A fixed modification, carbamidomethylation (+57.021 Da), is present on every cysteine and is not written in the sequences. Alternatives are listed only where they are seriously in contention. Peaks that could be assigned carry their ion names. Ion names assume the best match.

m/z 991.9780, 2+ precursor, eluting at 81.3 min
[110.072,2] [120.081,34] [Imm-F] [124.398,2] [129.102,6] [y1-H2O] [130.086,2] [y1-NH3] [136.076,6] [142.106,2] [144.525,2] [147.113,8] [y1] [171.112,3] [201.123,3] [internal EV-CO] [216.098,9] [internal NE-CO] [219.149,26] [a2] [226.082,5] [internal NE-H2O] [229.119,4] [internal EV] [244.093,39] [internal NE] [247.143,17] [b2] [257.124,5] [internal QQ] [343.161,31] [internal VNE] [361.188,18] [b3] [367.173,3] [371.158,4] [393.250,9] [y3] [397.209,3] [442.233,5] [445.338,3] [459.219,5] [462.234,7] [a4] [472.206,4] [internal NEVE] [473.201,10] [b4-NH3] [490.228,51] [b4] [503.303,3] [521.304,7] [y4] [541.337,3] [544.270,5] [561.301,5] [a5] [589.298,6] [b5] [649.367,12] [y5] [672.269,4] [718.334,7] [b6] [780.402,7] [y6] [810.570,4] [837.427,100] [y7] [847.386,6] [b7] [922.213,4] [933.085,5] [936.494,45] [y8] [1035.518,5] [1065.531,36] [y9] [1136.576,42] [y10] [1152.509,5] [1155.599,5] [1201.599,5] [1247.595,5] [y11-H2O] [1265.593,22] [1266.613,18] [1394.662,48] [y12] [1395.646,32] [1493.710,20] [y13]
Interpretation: FVNEVEEAEVGMQQFVK (confidence 0.99)
Mods: none
Elemental formula: C88H135N21O29S
Calculated monoisotopic mass: 1981.9455 Da
Mass error: -2.1 ppm
Matched intensity: 80%
Protein's organism: Drosophila melanogaster
Measured neutral mass: 1981.941 Da
Residues the ladder does not order: F1-V2, F15-V16

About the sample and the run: The biological source of the sample is Drosophila melanogaster. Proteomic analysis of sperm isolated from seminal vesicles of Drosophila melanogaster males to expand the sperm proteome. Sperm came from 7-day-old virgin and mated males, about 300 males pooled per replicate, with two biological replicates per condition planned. The sample: strain: w1118; material: sperm from seminal vesicles; time: 7 days old; medium: cornmeal medium. Digestion: trypsin. For these measurements the instrument was Q Exactive.